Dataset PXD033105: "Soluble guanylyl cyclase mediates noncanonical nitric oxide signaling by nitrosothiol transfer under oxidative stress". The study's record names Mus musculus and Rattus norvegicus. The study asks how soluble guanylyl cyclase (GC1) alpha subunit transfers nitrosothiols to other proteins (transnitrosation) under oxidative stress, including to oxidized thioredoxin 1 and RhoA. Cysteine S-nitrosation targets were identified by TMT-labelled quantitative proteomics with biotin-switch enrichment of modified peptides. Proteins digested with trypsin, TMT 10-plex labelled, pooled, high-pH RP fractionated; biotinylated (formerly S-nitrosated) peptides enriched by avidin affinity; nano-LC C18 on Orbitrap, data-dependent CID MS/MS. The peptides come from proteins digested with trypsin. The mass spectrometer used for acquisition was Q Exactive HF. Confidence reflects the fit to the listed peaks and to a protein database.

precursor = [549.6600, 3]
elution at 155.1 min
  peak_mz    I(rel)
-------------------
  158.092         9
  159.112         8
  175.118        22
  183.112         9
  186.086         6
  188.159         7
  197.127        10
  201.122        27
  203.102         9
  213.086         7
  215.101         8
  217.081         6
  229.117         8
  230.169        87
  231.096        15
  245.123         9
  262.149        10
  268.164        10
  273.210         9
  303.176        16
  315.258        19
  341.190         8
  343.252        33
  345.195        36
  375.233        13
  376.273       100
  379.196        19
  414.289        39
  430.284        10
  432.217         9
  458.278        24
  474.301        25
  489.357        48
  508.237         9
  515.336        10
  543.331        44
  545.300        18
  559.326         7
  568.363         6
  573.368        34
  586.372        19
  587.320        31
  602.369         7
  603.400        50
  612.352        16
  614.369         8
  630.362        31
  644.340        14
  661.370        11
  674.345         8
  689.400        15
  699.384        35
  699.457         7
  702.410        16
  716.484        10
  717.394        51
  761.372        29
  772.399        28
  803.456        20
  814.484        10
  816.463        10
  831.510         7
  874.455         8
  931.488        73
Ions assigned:
y1 376.273
intact tag 230.169
b7 931.488
b5 717.394
y3 603.400
y2 489.357
b3 543.331
b2 414.289
b5-H2O 699.384
b1 343.252
b4 630.362
internal-DL-CO 201.122
y3-NH3 586.372
a1 315.258
b4-H2O 612.352
a5 689.400
y5-NH3 814.484
y4 716.484
b6 816.463
a3 515.336
internal-DL 229.117
internal-VD 215.101
y5 831.510
y4-NH3 699.457
a4 602.369
internal-ES 217.081
Candidates:
* (tmt)-LAESSVDLNLK(tmt), 99%
Mods: a TMT 6/10/11-plex tag on the N-terminus and a TMT 6/10/11-plex tag on K11; Monoisotopic mass: 1645.9656 Da; Precursor error: -4.5 ppm; Explained intensity: 58%; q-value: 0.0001